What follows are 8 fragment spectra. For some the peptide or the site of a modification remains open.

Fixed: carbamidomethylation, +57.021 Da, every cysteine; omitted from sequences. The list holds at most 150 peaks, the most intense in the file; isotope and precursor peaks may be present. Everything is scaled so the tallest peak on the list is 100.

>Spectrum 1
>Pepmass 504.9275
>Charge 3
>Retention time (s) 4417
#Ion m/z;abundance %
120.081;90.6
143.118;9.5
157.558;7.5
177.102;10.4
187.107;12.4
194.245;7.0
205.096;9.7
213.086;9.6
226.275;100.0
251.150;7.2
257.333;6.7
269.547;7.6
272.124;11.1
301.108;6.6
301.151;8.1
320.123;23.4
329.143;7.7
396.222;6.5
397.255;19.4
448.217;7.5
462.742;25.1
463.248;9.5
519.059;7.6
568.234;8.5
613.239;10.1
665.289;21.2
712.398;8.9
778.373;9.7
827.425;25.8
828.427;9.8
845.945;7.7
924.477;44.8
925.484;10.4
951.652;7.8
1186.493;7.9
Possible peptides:
1) FGDVGLPDDSIHIK 90%
Molecular formula: C68H105N17O22
Monoisotopic mass: 1511.7620 Da
Explained intensity: 59%
Residues the ladder does not order: F1-G2, V4-L6, D9-I11, H12-K14
Peaks accounted for:
immonium F	120.08
a2	177.10
b2	205.10
internal PD	213.09
internal IH	251.15
internal GDV	272.12
b3	320.12
internal GDVG	329.14
y3	397.26
y8^2	462.74
y8^2+i	463.25
internal PDDSIH	665.29
y6	712.40
y7	827.43
y7+i	828.43
y8	924.48
y8+i	925.48

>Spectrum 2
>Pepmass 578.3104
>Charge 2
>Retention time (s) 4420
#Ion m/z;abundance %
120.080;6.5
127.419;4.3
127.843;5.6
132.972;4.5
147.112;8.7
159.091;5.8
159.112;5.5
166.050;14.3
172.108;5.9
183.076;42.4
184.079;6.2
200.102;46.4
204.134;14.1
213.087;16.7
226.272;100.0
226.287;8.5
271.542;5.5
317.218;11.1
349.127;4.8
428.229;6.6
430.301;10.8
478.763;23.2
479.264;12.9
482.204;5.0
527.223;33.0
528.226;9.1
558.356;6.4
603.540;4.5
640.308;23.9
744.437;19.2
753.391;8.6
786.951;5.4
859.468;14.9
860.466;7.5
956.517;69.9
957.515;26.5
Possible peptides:
1) AQPDWQILGK 99%
Molecular formula: C53H82N14O15
Monoisotopic mass: 1154.6084 Da
Explained intensity: 71%
Residues the ladder does not order: A1-Q2
Peaks accounted for:
y1	147.11
immonium W	159.09
a2	172.11
b2-NH3	183.08
b2-NH3+i	184.08
b2	200.10
y2	204.13
internal PD	213.09
y3	317.22
internal WQI	428.23
y4	430.30
y8^2	478.76
y8^2+i	479.26
internal QPDW	527.22
internal QPDW+i	528.23
y5	558.36
internal PDWQI	640.31
y6	744.44
internal PDWQIL	753.39
y7	859.47
y7+i	860.47
y8	956.52
y8+i	957.52

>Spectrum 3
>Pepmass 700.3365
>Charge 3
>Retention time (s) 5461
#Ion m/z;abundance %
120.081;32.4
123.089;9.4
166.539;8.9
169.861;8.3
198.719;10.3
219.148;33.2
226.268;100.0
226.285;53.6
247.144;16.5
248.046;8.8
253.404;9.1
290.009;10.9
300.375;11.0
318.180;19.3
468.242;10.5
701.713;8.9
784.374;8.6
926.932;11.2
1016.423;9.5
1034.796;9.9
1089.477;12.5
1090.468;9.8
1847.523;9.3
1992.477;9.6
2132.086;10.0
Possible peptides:
1) VFAVDSILTHLM[Oxidation]CM[Oxidation]QSSK 60%
Peaks accounted for:
immonium F	120.08
a2	219.15
b2	247.14
b3	318.18
y13^2	784.37
y16^2	926.93
y8	1016.42
y9-CH4SO	1089.48

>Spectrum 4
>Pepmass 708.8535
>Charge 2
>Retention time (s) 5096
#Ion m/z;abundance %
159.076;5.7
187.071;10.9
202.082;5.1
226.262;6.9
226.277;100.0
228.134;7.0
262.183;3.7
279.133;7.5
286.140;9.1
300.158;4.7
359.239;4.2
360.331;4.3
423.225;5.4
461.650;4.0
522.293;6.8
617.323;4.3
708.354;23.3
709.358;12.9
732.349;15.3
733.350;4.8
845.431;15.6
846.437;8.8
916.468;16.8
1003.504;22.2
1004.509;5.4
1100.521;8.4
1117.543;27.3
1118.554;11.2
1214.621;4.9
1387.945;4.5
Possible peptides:
1) DALNSALDEELAR 99%
Molecular formula: C58H97N17O24
Monoisotopic mass: 1415.6892 Da
Explained intensity: 49%
Residues the ladder does not order: D1-A2, L11-R13
Peaks accounted for:
a2	159.08
b2	187.07
internal NS	202.08
internal LN	228.13
b3	300.16
y3	359.24
y7^2	423.23
y5	617.32
y6	732.35
y6+i	733.35
y7	845.43
y7+i	846.44
y8	916.47
y9	1003.50
y9+i	1004.51
y10-NH3	1100.52
y10	1117.54
y10+i	1118.55

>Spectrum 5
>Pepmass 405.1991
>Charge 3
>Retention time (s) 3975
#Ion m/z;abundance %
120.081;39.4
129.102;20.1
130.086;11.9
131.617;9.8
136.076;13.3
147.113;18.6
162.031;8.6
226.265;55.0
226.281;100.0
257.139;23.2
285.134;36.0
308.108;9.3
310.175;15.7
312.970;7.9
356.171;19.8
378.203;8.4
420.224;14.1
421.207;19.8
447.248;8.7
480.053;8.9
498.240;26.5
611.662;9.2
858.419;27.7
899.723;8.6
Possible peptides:
1) AFHFCLQYK 99%
Molecular formula: C58H80N14O13S
Monoisotopic mass: 1212.5750 Da
Explained intensity: 44%
Residues the ladder does not order: A1-F2, F4-Q7
Peaks accounted for:
immonium F	120.08
y1-H2O	129.10
y1-NH3	130.09
immonium Y	136.08
y1	147.11
y2	310.18
b3	356.17
y3-H2O	420.22
y3-NH3	421.21
y7^2	498.24
y6	858.42

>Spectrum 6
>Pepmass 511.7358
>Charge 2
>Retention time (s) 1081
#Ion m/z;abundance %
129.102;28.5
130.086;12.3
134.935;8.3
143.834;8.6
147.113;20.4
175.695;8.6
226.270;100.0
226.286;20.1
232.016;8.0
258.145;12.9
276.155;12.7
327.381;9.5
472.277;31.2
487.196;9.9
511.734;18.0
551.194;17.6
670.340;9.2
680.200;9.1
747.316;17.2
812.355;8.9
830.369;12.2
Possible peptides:
1) KCM[Oxidation]DPVEK 90%
Molecular formula: C41H71N11O15S2
Monoisotopic mass: 1021.4573 Da
Explained intensity: 55%
Residues the ladder does not order: K1-D4, P5-V6
Peaks accounted for:
y1-H2O	129.10
y1-NH3	130.09
y1	147.11
y2-H2O	258.15
y2	276.16
y4	472.28
b4-CH4SO	487.20
prec^2	511.73
b4	551.19
y6-CH4SO	670.34
b6	747.32
b7-CH4SO	812.36
y7-CH4SO	830.37

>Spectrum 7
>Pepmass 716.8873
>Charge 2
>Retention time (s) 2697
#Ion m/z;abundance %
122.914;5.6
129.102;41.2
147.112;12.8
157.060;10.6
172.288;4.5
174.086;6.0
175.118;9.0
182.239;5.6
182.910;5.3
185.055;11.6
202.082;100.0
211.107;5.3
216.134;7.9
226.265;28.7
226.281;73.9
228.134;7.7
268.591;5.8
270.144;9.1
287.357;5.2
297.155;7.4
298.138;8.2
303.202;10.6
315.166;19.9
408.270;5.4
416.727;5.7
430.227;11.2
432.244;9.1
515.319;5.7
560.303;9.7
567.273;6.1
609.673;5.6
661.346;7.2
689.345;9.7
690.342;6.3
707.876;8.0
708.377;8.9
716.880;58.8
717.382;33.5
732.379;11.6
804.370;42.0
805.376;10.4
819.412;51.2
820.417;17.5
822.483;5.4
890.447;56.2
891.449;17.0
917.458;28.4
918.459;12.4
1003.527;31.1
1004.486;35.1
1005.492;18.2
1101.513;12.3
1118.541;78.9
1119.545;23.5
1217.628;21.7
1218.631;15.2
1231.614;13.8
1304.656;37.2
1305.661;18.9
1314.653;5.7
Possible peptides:
1) KSVDLASAQCVVR 90%
Molecular formula: C59H105N19O20S
Monoisotopic mass: 1431.7504 Da
Explained intensity: 46%
Residues the ladder does not order: Q9-V12
Peaks accounted for:
y1	175.12
b2	216.13
b4	430.23
y5	661.35
prec-H2O^2	707.88
prec-NH3^2	708.38
prec^2	716.88
prec^2+i	717.38
y6	732.38
y7	819.41
y7+i	820.42
y8	890.45
y8+i	891.45
y9	1003.53
y10-NH3	1101.51
y10	1118.54
y10+i	1119.55
y11	1217.63
y11+i	1218.63
y12	1304.66
y12+i	1305.66

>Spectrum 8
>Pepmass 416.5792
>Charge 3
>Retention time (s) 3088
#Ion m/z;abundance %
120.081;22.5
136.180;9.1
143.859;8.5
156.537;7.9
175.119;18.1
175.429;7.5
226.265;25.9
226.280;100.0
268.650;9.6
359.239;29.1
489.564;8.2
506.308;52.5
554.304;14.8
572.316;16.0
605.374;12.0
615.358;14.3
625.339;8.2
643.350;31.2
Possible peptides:
1) RGLGTSAVFIAR 90%
Molecular formula: C55H94N18O15
Monoisotopic mass: 1246.7146 Da
Explained intensity: 55%
Residues the ladder does not order: R1-S6, I10-A11
Peaks accounted for:
immonium F	120.08
y1	175.12
y3	359.24
y4	506.31
b6-H2O	554.30
b6	572.32
y5	605.37
a7	615.36
b7-H2O	625.34
b7	643.35

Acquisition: Species in the dataset: Synechocystis sp. PCC 6803 and Chlamydomonas reinhardtii. Sample conditions: extract: co-immunoprecipitation eluate, in-gel trypsin digest. The digesting enzyme was trypsin. Fragmented by HCD.